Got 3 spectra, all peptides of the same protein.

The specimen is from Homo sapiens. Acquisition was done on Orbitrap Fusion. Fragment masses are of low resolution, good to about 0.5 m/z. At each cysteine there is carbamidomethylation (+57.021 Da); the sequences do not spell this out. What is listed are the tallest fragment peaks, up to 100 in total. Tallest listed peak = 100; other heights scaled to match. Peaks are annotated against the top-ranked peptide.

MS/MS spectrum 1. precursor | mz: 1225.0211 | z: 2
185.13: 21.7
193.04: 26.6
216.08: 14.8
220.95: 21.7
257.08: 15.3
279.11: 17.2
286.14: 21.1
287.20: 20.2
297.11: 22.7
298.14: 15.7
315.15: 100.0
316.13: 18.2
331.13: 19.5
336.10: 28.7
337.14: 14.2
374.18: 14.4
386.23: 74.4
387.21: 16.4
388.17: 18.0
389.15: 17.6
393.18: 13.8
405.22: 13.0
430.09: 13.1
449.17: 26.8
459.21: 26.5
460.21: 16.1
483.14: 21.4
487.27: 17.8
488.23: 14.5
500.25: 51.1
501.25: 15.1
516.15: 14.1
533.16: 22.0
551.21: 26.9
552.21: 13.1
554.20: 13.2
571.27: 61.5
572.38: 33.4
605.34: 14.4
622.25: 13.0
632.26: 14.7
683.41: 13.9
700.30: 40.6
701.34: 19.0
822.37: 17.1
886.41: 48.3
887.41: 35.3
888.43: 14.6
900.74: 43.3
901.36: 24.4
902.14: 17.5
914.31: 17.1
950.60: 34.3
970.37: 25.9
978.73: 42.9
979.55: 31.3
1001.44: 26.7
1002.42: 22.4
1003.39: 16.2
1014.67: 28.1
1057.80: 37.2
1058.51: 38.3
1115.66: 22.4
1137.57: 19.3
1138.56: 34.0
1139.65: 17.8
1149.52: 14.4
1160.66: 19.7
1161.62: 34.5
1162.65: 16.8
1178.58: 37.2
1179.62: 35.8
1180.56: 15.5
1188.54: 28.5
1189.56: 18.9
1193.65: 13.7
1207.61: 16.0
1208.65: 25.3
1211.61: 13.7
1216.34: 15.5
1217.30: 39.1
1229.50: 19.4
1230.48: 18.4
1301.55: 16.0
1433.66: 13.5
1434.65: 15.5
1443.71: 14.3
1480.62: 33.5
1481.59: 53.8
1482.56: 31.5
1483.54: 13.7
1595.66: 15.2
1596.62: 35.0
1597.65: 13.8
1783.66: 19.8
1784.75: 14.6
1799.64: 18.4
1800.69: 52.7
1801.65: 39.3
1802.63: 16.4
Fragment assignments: a2 (193.04) | b2 (220.95) | y2-H2O (297.11) | y2 (315.15) | b3 (336.10) | y3 (386.23) | y3 isotope (387.21) | b4-H2O (405.22) | y4 (500.25) | y4 isotope (501.25) | b6-H2O (533.16) | b6 (551.21) | b6 isotope (552.21) | y5-NH3 (554.20) | y5 (571.27) | a7 (622.25) | b7-H2O (632.26) | y6 (700.30) | y6 isotope (701.34) | y7 (886.41) | y7 isotope (887.41) | y16++ (900.74) | y18++ (978.73) | y8 (1001.44) | y20++ (1057.80) | y9 (1137.57) | y13 (1480.62) | y14 (1595.66) | y16 (1799.64)
Top hit: GYDSAGVGFDGGNDK(+8.01)DWEANACK(+8.01)
Conf.: 0.99

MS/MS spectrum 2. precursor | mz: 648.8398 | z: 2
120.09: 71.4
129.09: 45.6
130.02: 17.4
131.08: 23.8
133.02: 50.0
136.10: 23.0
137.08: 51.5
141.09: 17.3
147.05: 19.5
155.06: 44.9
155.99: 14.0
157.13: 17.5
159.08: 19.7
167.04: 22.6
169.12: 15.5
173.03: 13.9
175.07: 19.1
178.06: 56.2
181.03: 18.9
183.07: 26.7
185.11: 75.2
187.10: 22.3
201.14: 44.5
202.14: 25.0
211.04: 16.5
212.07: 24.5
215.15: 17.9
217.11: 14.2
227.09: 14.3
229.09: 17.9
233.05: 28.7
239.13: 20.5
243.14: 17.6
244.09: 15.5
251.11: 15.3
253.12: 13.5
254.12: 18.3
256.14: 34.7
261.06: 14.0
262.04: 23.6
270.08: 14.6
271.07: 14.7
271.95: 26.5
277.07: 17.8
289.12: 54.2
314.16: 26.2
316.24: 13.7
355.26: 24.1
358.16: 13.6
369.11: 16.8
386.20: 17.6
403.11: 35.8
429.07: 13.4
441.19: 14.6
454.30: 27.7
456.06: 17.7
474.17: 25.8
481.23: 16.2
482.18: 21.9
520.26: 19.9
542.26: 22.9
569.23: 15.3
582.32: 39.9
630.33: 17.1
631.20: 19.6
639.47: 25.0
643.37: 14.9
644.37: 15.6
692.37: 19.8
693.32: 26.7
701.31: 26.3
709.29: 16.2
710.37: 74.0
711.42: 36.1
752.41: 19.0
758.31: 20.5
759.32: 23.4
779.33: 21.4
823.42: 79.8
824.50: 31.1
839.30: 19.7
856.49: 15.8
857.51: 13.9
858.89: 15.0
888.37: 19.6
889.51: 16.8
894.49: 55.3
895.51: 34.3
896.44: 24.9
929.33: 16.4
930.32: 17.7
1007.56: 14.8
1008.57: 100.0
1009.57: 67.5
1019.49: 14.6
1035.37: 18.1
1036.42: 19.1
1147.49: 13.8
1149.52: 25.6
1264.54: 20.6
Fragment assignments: a1 (133.02) | y1 (185.11) | y2-NH3 (239.13) | y2 (256.14) | a2 (261.06) | b2-H2O (271.07) | b2-NH3 (271.95) | b2 (289.12) | y3 (355.26) | b3 (403.11) | y4 (454.30) | b4-H2O (456.06) | b4 (474.17) | b5-H2O (569.23) | y5 (582.32) | y6 (710.37) | y6 isotope (711.42) | y7 (823.42) | y7 isotope (824.50) | y8 (894.49) | y8 isotope (895.51) | y9 (1008.57) | y9 isotope (1009.57)
Top hit: CQNALQQVVAR(+10.01)
Conf.: 0.99

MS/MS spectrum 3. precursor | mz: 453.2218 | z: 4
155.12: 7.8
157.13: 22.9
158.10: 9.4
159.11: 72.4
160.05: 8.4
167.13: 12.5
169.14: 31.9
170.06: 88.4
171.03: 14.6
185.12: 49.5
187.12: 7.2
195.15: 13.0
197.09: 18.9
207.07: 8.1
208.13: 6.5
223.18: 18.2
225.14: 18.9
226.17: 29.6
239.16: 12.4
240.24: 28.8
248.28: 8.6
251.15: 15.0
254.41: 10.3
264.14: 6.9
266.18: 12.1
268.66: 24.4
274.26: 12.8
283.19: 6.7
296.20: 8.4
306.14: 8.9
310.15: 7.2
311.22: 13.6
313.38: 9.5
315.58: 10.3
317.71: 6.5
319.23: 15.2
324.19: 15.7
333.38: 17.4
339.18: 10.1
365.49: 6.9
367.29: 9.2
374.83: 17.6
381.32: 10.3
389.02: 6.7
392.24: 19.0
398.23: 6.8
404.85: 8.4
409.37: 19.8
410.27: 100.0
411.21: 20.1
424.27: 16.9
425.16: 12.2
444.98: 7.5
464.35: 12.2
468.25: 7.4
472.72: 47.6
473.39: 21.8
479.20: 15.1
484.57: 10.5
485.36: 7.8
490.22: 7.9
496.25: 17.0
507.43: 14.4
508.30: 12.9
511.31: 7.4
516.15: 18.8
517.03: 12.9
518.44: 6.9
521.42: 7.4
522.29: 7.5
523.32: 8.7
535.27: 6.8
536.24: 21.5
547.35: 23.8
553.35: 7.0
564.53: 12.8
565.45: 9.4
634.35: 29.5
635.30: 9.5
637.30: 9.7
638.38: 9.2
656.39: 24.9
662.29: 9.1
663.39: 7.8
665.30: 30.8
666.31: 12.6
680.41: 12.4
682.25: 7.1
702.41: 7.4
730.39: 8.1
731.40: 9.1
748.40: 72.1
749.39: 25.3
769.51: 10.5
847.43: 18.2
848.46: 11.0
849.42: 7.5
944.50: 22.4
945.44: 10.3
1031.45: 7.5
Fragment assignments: W immonium (159.11) | y1-H2O (167.13) | y1 (185.12) | y2-NH3 (296.20) | y5++ (317.71) | y6++ (374.83) | y3-H2O (392.24) | y3 (410.27) | y3 isotope (411.21) | a4 (468.25) | y8++ (472.72) | b4 (496.25) | b5-H2O (535.27) | y4 (547.35) | b5 (553.35) | y5 (634.35) | y5 isotope (635.30) | b6 (682.25) | y6-H2O (730.39) | y6-NH3 (731.40) | y6 (748.40) | y7 (847.43) | y7 isotope (848.46) | y8 (944.50) | y9 (1031.45)
Top hit: WATHGEPSPVNSHPQR(+10.01)
Conf.: 0.99

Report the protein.
Glutamine--fructose-6-phosphate aminotransferase [isomerizing] 1 (GFPT1, Q06210).

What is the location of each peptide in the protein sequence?
GYDSAGVGFDGGNDKDWEANACK (34-56), WATHGEPSPVNSHPQR (96-111), CQNALQQVVAR (620-630).

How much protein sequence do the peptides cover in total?
Sequence coverage is 7% (50 of 699 residues).